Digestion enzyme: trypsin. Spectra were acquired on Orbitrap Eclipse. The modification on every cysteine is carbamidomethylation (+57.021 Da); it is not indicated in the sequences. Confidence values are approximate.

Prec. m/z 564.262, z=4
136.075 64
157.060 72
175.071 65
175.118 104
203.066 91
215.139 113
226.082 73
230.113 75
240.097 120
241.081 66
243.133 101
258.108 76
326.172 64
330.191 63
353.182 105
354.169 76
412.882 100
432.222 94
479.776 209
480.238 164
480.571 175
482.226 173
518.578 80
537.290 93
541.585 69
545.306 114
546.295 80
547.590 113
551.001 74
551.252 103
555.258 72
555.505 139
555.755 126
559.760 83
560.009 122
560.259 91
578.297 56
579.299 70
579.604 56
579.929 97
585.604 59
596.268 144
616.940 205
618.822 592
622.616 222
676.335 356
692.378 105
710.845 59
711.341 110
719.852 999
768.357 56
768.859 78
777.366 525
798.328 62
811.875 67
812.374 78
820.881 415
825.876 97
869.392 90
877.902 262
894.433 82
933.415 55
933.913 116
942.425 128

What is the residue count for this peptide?
18 amino acid residues.

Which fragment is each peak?
m/z 175.118: y1 +R
m/z 432.222: y3 +QE
m/z 545.306: y4 +L
m/z 479.776: y7^2 +REK
m/z 537.290: y8^2 +D
m/z 618.822: y9^2 +Y
m/z 412.882: y9^3
m/z 676.335: y10^2 +D
m/z 719.852: y11^2 +S
m/z 480.238: y11^3
m/z 777.366: y12^2 +D
m/z 518.578: y12^3
m/z 820.881: y13^2 +S
m/z 547.590: y13^3
m/z 877.902: y14^2 +N
m/z 585.604: y14^3
m/z 942.425: y15^2 +E
m/z 258.108: b2 +QE
m/z 710.845: y11-H2O^2
m/z 711.341: y11-NH3^2
m/z 768.357: y12-H2O^2
m/z 768.859: y12-NH3^2
m/z 811.875: y13-H2O^2
m/z 812.374: y13-NH3^2
m/z 869.392: y14-NH3^2
m/z 933.415: y15-H2O^2
m/z 933.913: y15-NH3^2
m/z 240.097: b2-H2O
m/z 241.081: b2-NH3
m/z 353.182: b3-H2O
m/z 354.169: b3-NH3
m/z 482.226: b4-H2O
m/z 596.268: b5-H2O
m/z 798.328: b7-H2O
m/z 230.113: a2
m/z 559.760: precursor-H2O^4
m/z 560.009: precursor-NH3^4
m/z 175.071: internal-SD-CO
m/z 203.066: internal-SD
m/z 215.139: internal-EI-CO
m/z 243.133: internal-EI
m/z 136.075: imm Y
m/z 480.571: y11^3 iso1
m/z 560.259: precursor-NH3^4 iso1

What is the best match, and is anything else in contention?
QEIENSDSDYDREKLQER (0.99)

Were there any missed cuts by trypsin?
Cleavage did not occur after R12 and K14; the total is 2.

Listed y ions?
y1, y3, y4, y7, y8, y9, y10, y11, y12, y13, y14 and y15.

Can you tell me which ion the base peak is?
Assignment for m/z 719.852: y11^2, i.e. the last 11 residues (SDYDREKLQER), charge 2+.

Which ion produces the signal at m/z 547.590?
You are looking at y13^3 at m/z 547.590, which corresponds to the last 13 residues (SDSDYDREKLQER), charge 3+.